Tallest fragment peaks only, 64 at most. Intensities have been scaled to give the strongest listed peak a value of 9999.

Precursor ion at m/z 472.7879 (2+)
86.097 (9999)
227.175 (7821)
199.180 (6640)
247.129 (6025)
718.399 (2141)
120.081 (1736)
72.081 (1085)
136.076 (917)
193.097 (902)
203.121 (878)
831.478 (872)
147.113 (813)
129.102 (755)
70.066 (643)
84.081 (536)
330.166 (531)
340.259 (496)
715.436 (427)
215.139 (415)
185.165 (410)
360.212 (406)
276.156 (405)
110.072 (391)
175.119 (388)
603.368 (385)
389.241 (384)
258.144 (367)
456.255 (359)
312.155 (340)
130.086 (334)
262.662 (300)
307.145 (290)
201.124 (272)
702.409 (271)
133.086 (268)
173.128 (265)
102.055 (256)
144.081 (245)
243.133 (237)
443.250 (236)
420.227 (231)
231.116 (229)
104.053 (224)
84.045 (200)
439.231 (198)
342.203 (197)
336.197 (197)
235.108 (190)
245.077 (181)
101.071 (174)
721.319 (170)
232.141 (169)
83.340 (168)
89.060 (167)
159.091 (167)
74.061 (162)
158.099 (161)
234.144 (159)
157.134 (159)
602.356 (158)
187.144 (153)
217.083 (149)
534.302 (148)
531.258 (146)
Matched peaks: y1 = 147.113, y2 = 276.156, y3 = 389.241, y5 = 603.368, y6 = 718.399, y7 = 831.478, b2 = 227.175, b3 = 342.203, b4 = 443.250, y1-H2O = 129.102, y1-NH3 = 130.086, y2-H2O = 258.144, a2 = 199.180, int TL-CO = 187.144, int TL = 215.139, int DT = 217.083, int IE = 243.133, int LDT-H2O = 312.155, int LDT = 330.166, immonium T = 74.061, immonium E-H2O = 84.045, immonium K-NH3 = 84.081, immonium L/I = 86.097, immonium E = 102.055
Match: LLDTLIEK
How sure: firm, 99%
Not ruled out: none in contention
Modified residues: none
Molecular formula: C43H77N9O14
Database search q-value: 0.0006
Measured neutral mass: 943.561 Da

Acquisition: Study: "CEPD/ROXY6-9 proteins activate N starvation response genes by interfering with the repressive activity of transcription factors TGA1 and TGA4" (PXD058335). Sample origin: Arabidopsis thaliana. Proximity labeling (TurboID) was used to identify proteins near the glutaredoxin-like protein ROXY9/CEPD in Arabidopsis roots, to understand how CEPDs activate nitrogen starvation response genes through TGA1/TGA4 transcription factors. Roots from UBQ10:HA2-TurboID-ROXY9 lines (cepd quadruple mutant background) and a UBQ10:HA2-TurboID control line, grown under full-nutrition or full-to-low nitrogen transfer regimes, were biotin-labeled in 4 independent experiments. The sample: strain: Col-0; material: root; treatment: biotin 150 µM, 1 h; extract: streptavidin pull-down of biotinylated proteins. The proteins underwent trypsin digestion. Spectrometer: Q Exactive HF. Multiply charged fragments may be listed at their singly charged m/z, since the data were charge-deconvoluted.